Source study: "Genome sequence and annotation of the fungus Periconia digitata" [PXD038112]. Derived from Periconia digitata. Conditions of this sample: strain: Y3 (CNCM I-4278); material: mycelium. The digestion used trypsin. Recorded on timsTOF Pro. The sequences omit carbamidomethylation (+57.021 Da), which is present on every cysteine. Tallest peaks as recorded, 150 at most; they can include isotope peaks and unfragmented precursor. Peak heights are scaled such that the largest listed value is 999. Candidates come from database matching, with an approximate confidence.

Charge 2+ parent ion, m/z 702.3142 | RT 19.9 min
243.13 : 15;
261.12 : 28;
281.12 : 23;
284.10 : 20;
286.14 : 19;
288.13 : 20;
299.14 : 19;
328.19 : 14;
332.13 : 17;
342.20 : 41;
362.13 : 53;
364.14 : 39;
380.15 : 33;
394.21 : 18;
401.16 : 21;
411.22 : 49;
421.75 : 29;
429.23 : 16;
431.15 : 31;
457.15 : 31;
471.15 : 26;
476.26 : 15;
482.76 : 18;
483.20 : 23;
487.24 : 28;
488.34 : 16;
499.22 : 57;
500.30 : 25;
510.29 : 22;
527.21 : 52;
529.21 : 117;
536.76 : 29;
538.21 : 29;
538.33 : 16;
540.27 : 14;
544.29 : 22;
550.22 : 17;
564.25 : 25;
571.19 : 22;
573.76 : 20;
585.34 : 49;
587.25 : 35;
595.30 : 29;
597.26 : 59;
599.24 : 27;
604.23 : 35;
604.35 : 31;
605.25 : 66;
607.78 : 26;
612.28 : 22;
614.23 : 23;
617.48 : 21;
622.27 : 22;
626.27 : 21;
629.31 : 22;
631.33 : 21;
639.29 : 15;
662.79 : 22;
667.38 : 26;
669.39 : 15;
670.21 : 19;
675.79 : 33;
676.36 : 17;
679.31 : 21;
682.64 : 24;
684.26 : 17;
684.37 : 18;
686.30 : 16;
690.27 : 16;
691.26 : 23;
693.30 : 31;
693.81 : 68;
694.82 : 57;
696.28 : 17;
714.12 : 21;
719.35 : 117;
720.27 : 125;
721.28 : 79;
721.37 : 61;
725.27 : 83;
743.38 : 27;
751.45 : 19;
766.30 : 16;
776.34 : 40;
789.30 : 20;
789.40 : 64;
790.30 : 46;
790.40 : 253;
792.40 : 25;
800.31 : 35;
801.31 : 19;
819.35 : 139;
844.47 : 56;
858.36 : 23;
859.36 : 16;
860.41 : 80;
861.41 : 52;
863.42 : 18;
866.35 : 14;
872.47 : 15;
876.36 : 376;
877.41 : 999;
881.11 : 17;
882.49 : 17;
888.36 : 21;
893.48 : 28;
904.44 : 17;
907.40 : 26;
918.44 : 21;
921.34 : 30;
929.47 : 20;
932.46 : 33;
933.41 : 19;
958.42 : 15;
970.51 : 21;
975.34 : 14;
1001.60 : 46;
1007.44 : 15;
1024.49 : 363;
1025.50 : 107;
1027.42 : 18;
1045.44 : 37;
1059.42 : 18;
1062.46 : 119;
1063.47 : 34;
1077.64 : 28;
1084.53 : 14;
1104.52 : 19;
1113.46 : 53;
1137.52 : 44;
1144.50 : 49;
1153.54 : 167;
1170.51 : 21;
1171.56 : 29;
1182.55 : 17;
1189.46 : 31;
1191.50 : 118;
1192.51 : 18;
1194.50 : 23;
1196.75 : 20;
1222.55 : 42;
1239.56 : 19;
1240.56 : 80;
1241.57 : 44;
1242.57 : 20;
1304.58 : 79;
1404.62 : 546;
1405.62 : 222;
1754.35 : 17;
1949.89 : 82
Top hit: YSEFSADQELSK 99%
PTMs: none
Explained intensity: 35%
Bonds covered: 8 of 11
Protein: Uncharacterized protein (PDIGIT_LOCUS4824, A0A9W4XNP3)
Location: 1365-1376
Protein's organism: Periconia digitata
Observed mass: 1402.614 Da
Ions assigned:
877.41 y8
1024.49 y9
790.40 y7
1153.54 y10
719.35 y6
1025.50 y9 iso1
1240.56 y11
860.41 y8-NH3
693.81 precursor-NH3++
499.22 a4
362.13 b3-H2O
861.41 y8-NH3 iso1
527.21 b4
1241.57 y11 iso1
1222.55 y11-H2O
800.31 b7
380.15 b3
693.30 precursor-H2O++
614.23 b5
612.28 y11-NH3++
1170.51 b10
1242.57 y11 iso2
801.31 b7 iso1